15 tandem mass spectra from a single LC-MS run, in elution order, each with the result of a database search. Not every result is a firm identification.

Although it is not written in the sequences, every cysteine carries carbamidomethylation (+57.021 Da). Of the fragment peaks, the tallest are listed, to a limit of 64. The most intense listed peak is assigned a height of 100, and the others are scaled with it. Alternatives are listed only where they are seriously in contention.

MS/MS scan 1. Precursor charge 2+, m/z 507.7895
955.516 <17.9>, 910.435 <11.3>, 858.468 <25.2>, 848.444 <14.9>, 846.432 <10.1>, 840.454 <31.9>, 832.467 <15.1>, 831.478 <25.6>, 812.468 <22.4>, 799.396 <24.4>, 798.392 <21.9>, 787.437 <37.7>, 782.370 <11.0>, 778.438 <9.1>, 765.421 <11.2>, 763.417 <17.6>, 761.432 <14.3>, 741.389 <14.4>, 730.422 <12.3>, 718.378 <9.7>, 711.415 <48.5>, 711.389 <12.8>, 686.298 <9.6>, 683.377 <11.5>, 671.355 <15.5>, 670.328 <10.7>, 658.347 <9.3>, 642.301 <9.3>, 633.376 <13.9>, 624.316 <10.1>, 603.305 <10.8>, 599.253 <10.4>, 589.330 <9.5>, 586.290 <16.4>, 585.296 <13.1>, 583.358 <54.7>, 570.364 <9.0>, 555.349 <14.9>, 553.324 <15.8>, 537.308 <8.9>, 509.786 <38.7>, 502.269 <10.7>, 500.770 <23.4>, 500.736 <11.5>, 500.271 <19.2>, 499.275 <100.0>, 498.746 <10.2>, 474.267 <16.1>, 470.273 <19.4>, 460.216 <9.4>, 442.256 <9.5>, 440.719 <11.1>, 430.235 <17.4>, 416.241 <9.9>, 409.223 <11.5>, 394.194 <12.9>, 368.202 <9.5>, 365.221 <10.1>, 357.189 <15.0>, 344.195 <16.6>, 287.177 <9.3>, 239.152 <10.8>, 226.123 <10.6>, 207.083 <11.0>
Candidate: RAELIQER
Conf.: good, 95%
Runners-up: none in contention
Error: +2.6 ppm; Share of listed intensity explained: 32%
Interpreted peaks: 787.437 = y6 | 858.468 = y7 | 357.189 = b3 | 470.273 = b4 | 583.358 = b5 | 711.415 = b6 | 840.454 = b7 | 812.468 = a7 | 499.275 = precursor-NH3++

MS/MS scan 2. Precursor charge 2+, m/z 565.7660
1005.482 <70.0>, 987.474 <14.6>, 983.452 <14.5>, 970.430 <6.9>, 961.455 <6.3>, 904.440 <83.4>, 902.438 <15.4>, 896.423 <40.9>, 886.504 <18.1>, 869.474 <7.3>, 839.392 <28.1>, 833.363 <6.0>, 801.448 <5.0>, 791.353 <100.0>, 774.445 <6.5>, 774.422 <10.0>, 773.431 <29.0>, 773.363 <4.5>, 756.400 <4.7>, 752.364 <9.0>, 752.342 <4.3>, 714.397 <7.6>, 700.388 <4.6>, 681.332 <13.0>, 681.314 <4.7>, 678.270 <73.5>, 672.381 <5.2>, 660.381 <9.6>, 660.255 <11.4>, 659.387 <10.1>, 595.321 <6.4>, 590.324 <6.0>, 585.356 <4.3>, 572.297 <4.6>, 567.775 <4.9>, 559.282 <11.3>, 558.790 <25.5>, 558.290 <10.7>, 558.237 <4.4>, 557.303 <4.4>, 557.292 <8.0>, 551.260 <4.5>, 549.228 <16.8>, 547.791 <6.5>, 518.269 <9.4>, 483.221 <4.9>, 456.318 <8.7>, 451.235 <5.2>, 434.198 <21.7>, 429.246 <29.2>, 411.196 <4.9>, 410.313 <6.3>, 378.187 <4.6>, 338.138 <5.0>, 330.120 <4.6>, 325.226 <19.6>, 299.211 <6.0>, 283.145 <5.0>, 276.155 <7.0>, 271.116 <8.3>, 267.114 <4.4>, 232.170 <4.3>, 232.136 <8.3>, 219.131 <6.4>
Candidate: FSGSAYQNTR
Conf.: good, 90%
Runners-up: none in contention
Error: +2.0 ppm; Share of listed intensity explained: 14%
Interpreted peaks: 518.269 = y4 | 681.332 = y5 | 752.364 = y6 | 839.392 = y7 | 896.423 = y8 | 983.452 = y9 | 411.196 = y7-H2O++ | 483.221 = y9-H2O++

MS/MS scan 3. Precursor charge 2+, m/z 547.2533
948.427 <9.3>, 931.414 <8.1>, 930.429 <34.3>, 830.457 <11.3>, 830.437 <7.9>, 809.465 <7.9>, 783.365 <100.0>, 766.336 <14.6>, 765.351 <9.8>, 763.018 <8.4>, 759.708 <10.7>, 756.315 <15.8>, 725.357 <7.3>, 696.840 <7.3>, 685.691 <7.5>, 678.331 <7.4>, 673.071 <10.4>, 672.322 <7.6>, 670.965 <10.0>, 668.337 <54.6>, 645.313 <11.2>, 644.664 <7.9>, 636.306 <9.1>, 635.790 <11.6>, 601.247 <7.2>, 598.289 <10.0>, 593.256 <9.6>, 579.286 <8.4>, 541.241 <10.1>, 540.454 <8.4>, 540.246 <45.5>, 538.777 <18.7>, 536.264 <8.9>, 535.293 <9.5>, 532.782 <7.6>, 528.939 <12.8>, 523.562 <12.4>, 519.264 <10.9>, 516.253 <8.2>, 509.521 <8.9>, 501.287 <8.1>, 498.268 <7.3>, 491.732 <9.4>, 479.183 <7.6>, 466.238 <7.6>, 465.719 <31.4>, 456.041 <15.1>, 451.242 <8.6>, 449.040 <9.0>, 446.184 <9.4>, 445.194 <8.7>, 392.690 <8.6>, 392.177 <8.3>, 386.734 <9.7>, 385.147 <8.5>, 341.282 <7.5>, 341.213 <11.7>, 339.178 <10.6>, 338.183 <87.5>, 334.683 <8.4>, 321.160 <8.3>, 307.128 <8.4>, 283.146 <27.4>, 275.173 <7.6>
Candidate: YFDKSDYR
Conf.: good, 90%
Runners-up: none in contention
Error: +4.0 ppm; Share of listed intensity explained: 47%
Interpreted peaks: 338.183 = y2 | 540.246 = y4 | 668.337 = y5 | 783.365 = y6 | 930.429 = y7 | 465.719 = y7++ | 756.315 = b6 | 321.160 = y2-NH3 | 765.351 = y6-H2O | 766.336 = y6-NH3 | 283.146 = a2

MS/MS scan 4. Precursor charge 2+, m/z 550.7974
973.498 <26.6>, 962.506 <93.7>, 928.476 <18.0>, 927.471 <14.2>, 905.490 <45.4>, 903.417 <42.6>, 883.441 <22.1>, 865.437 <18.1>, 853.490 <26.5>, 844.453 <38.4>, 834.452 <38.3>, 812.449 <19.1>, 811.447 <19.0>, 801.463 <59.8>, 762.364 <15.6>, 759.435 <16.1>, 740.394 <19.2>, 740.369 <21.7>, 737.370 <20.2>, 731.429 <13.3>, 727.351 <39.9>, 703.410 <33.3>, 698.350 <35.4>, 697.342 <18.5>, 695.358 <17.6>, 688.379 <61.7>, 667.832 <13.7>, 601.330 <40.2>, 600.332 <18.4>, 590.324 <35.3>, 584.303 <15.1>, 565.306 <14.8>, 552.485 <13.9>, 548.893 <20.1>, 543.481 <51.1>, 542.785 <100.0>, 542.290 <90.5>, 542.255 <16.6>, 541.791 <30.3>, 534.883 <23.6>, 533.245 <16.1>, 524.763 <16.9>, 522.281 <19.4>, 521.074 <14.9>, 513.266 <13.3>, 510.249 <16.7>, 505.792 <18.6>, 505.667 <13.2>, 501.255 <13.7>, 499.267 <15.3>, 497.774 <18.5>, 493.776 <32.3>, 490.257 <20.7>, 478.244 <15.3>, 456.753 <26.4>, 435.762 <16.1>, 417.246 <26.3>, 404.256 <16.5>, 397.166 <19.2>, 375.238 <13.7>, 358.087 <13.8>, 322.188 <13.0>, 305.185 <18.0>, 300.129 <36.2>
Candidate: NGQLHFVSAK
Conf.: fair, 80%
Runners-up: another sequence or form - speculative, 20%
Interpreted peaks: 305.185 = y3 | 404.256 = y4 | 688.379 = y6 | 801.463 = y7 | 493.776 = y9++ | 300.129 = b3 | 697.342 = b6 | 883.441 = b8 | 456.753 = y8-NH3++ | 533.245 = b5-NH3 | 865.437 = b8-H2O | 541.791 = precursor-H2O++ | 542.290 = precursor-NH3++
Probably mixed in: HGAMLINTSR, charge 2, m/z 550.29; its peaks: 397.166 = b4 | 510.249 = b5 | 590.324 = y5 | 703.410 = y6 | 834.452 = y7 | 905.490 = y8 | 962.506 = y9

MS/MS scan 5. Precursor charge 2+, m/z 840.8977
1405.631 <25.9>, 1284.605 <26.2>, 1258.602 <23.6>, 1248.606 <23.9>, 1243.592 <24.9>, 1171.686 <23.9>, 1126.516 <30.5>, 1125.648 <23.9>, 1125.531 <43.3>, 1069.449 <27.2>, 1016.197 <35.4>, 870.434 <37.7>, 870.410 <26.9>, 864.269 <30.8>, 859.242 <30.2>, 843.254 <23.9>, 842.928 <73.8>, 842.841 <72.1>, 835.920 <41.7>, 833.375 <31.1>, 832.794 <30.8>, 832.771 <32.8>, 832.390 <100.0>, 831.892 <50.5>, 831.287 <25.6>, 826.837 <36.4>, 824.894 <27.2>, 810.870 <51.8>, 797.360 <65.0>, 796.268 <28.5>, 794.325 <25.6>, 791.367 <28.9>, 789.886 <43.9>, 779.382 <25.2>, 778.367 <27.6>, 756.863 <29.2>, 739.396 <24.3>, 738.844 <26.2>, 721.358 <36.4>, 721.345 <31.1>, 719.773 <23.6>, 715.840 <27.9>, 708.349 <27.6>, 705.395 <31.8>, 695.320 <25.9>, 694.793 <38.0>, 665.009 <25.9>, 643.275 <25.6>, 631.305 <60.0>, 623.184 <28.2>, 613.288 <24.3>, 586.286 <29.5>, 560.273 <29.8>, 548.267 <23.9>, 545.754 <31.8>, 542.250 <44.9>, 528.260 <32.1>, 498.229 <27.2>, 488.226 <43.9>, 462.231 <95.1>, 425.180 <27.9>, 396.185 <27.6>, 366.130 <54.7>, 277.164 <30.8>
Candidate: QYIGEREDIDADTR
Conf.: tentative, 45%
Runners-up: another sequence or form - tentative, 55%
Interpreted peaks: 545.754 = y9++ | 462.231 = b4 | 1405.631 = b12 | 694.793 = b12-NH3++ | 831.892 = precursor-H2O++ | 832.390 = precursor-NH3++

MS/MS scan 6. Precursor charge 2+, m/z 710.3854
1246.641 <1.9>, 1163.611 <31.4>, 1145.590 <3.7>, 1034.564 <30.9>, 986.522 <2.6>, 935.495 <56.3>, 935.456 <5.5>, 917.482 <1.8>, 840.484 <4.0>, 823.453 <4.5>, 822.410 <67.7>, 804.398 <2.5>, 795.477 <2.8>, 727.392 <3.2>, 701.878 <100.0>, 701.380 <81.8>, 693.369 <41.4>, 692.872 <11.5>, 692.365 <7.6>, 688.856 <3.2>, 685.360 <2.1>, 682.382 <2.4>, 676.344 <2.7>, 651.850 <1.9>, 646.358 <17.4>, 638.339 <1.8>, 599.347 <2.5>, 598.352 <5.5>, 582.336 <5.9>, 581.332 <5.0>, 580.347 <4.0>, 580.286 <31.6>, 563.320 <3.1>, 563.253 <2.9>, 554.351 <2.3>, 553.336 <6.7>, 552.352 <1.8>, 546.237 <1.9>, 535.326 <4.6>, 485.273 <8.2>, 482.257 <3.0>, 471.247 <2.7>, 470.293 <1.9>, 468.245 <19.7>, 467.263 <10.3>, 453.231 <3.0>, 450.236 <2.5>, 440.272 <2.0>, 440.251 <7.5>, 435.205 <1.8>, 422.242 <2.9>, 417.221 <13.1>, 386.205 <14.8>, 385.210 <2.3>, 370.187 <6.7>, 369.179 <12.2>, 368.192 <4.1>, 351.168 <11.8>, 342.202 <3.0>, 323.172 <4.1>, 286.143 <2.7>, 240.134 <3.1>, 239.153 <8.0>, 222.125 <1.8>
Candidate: none found

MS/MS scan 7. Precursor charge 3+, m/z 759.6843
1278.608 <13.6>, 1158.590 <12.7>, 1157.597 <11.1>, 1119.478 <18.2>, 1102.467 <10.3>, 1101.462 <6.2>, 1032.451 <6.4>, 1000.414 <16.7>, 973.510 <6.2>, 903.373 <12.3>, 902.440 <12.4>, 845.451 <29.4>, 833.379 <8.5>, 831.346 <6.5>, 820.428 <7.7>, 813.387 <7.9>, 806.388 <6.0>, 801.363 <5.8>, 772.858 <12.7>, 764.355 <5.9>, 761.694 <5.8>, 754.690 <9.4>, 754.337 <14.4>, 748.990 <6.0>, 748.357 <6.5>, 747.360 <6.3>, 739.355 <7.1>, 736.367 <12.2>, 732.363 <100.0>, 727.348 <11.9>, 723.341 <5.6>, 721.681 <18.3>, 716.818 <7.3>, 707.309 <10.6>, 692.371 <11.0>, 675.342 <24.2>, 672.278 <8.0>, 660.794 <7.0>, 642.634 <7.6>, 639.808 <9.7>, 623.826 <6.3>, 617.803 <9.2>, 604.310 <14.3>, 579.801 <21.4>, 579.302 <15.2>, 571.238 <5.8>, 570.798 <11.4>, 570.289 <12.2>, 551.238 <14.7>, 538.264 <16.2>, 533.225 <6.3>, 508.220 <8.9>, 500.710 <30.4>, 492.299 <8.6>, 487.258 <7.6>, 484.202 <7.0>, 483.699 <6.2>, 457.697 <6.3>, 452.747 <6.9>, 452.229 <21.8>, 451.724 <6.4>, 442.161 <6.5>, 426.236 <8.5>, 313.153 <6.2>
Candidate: no peptide assigned

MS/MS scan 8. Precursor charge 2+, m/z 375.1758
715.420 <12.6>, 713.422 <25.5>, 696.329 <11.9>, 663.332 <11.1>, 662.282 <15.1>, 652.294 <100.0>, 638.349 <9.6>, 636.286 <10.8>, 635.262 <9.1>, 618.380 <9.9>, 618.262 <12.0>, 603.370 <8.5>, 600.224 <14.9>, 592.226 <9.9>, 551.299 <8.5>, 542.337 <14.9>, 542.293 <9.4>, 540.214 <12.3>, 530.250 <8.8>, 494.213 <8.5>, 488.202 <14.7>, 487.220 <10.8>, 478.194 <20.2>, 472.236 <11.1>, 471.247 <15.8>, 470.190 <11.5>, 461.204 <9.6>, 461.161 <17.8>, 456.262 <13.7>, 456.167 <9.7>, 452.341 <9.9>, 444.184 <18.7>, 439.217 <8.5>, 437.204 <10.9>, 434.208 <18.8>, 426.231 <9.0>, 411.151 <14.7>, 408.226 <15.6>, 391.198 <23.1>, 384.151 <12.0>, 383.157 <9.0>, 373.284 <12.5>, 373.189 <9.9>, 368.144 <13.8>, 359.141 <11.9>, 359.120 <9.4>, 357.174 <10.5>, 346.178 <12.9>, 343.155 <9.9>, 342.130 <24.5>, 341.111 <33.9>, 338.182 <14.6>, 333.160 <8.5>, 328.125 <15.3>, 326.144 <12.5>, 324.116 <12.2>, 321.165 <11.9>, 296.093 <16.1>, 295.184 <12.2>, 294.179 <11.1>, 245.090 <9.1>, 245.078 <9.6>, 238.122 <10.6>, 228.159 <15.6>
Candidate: not identified

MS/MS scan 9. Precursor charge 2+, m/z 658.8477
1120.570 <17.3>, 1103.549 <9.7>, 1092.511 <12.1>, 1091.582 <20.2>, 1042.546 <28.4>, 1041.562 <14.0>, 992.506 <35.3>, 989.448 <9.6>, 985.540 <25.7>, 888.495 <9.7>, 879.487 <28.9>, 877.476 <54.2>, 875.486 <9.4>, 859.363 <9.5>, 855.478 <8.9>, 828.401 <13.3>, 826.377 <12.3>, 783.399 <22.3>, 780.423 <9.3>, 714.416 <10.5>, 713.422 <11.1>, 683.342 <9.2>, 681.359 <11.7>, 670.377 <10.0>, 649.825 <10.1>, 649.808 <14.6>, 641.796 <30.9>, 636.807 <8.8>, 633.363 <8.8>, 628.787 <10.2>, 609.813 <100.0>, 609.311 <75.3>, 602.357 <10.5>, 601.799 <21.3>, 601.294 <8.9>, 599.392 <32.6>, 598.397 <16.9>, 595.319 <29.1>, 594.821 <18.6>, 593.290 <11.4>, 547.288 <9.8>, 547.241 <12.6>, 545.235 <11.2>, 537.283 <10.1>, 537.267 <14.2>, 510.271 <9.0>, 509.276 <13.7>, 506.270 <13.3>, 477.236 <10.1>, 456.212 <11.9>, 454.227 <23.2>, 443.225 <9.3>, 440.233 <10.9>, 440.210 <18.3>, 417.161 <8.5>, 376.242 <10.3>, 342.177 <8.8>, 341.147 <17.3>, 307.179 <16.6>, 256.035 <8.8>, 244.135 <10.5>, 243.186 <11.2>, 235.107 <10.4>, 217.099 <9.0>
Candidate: VPQDPVTAAQYK
Conf.: firm, 99%
Runners-up: none in contention
Error: +2.8 ppm; Share of listed intensity explained: 36%
Interpreted peaks: 509.276 = y4 | 681.359 = y6 | 780.423 = y7 | 877.476 = y8 | 992.506 = y9 | 1120.570 = y10 | 609.311 = y11++ | 440.210 = b4 | 537.267 = b5 | 1103.549 = y10-NH3 | 307.179 = b3-H2O | 341.147 = int PQD | 609.813 = y11++ iso1

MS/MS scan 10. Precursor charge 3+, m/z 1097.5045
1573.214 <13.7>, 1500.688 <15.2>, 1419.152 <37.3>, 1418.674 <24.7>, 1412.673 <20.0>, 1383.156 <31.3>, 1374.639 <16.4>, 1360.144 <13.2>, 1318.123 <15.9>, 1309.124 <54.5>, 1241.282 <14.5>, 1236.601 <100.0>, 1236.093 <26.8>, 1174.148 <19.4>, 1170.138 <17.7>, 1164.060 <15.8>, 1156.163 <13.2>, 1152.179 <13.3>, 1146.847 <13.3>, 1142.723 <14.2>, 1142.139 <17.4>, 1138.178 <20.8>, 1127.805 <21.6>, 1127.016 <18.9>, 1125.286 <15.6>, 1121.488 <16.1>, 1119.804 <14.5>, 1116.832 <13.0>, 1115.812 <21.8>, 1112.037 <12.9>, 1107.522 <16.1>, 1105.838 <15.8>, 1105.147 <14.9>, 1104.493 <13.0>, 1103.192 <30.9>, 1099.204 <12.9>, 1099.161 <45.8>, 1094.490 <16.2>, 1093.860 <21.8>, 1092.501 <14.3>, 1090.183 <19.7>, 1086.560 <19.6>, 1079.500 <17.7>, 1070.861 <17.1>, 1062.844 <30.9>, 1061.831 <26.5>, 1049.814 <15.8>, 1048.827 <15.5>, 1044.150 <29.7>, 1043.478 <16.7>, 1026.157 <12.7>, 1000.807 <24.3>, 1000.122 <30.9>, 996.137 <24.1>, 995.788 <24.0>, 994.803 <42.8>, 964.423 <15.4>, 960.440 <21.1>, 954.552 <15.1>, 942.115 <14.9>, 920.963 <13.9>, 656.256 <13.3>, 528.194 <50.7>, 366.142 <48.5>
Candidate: unidentified

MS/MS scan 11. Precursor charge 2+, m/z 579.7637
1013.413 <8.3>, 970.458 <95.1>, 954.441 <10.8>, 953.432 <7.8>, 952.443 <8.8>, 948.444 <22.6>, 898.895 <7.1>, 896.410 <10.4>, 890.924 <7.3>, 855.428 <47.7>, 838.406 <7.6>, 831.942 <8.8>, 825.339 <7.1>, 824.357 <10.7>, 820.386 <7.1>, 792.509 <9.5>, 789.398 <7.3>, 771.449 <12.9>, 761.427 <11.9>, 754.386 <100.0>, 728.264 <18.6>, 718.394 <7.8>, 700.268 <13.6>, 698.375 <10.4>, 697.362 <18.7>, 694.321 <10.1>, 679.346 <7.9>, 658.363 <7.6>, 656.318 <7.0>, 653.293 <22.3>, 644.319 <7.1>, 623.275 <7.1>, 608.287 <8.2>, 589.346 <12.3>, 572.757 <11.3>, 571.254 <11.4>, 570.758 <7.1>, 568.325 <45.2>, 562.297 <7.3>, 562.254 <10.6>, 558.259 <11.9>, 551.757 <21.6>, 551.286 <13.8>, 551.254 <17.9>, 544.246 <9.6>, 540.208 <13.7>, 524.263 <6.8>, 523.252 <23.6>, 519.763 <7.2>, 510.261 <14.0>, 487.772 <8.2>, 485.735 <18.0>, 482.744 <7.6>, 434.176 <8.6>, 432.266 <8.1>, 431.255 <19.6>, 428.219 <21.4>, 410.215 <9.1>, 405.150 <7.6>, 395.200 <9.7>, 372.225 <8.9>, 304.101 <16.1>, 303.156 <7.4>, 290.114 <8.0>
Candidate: not identified

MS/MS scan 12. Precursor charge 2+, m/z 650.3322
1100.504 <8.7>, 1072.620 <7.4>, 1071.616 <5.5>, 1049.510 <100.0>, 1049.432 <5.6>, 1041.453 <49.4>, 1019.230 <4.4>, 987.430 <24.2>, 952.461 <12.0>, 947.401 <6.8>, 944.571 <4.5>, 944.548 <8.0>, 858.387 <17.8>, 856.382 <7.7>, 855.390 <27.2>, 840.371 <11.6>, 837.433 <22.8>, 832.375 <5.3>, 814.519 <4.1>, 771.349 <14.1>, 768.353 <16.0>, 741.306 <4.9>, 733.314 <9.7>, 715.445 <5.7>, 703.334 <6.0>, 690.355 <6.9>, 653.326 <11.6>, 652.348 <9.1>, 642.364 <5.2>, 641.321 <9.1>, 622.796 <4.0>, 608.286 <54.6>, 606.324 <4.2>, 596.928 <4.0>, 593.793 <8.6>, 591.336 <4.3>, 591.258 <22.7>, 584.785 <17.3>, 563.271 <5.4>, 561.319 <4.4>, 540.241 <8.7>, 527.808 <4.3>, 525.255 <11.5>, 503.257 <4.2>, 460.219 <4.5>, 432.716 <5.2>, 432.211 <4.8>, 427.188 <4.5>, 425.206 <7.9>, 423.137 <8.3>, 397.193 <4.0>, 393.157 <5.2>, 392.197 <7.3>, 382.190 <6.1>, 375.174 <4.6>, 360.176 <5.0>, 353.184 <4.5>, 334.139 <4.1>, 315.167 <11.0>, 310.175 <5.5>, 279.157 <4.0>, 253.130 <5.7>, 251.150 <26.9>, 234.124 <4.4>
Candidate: IHPDFELCLR
Conf.: firm, 98%
Runners-up: none in contention
Error: +4.4 ppm; Share of listed intensity explained: 31%
Interpreted peaks: 561.319 = y4 | 690.355 = y5 | 837.433 = y6 | 952.461 = y7 | 1049.510 = y8 | 525.255 = y8++ | 593.793 = y9++ | 251.150 = b2 | 563.271 = b9++ | 584.785 = y9-H2O++ | 641.321 = precursor-H2O++
Probably mixed in: LFGESDIDSYR, charge 2, m/z 651.31; its peaks: 540.241 = y4 | 653.326 = y5 | 768.353 = y6 | 855.390 = y7 | 1041.453 = y9

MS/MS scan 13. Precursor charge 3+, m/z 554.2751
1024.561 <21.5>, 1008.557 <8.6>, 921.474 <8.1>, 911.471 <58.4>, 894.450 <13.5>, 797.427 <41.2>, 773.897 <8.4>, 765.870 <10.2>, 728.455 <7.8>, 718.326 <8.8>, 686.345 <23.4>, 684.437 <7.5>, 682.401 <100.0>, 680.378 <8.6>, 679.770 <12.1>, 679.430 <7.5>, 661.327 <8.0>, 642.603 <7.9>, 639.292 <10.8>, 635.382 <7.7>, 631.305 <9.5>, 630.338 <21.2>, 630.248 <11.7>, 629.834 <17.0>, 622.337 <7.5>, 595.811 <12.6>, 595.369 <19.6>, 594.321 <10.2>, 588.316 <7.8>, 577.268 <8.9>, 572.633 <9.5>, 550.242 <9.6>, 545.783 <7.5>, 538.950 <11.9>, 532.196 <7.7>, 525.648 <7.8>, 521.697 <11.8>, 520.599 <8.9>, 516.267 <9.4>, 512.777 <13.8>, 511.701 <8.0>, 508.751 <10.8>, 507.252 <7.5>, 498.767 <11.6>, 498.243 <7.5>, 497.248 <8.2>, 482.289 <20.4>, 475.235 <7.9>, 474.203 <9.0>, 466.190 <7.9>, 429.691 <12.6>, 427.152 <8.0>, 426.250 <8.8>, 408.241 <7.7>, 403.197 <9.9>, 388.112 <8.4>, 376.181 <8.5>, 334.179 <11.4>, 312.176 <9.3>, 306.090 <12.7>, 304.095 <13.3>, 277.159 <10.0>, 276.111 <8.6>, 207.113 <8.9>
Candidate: unidentified

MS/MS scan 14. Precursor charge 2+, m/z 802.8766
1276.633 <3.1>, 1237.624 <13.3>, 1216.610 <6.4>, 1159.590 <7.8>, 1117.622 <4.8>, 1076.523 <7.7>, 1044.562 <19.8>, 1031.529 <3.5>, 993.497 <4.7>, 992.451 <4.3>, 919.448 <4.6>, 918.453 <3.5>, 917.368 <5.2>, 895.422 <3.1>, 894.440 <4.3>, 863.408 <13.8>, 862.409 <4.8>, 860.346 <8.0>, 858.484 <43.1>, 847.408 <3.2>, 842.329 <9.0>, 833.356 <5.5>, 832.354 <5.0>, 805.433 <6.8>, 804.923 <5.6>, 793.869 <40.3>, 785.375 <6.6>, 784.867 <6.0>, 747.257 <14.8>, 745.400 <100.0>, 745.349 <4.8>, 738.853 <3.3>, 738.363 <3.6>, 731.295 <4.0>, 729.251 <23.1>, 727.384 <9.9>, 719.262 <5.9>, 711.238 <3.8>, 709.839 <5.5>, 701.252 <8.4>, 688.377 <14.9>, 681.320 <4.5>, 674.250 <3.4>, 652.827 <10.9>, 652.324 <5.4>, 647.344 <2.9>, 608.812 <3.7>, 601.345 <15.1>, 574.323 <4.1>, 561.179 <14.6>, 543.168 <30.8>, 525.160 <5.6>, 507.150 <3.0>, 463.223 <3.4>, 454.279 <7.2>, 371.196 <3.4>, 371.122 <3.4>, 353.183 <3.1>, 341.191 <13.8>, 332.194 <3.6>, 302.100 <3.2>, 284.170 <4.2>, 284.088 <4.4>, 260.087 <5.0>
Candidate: CNNGDIVCSIPVEK
Conf.: tentative, 40%
Runners-up: another sequence or form - tentative, 60%
Interpreted peaks: 1044.562 = y9 | 1159.590 = y10 | 1216.610 = y11 | 608.812 = y11++ | 674.250 = b6 | 793.869 = precursor-H2O++

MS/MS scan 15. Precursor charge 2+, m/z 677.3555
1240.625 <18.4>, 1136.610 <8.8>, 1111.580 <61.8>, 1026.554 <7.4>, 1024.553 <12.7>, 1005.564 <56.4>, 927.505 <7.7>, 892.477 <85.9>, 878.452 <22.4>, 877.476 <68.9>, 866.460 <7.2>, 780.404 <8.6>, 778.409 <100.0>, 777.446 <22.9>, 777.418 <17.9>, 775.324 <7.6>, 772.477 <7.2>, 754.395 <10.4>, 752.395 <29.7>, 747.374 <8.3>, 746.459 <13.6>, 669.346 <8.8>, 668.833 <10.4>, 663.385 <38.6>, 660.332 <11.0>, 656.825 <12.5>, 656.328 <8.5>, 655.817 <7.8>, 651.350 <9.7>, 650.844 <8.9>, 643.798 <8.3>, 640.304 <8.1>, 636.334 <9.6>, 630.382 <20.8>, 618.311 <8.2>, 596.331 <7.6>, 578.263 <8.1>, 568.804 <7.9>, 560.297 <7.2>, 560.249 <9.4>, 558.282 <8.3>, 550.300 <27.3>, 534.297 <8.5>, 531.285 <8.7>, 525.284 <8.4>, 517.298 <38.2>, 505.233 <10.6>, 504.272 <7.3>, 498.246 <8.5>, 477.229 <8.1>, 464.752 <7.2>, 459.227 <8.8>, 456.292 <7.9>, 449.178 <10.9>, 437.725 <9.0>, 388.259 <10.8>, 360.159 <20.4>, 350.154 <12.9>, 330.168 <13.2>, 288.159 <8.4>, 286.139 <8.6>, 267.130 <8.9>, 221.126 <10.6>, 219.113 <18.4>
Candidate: LESFVDLFLDR
Conf.: firm, 98%
Runners-up: none in contention
Error: -0.9 ppm; Share of listed intensity explained: 35%
Interpreted peaks: 550.300 = y4 | 663.385 = y5 | 778.409 = y6 | 877.476 = y7 | 1024.553 = y8 | 1111.580 = y9 | 1240.625 = y10 | 330.168 = b3 | 477.229 = b4 | 504.272 = y8-NH3++ | 459.227 = b4-H2O | 668.833 = precursor-NH3++

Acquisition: The sample derives from Adineta vaga. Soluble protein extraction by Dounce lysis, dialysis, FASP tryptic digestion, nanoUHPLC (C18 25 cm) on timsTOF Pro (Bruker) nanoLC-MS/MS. Sample conditions: material: whole animal soluble protein extract. Protease used: trypsin. Instrument used: timsTOF Pro.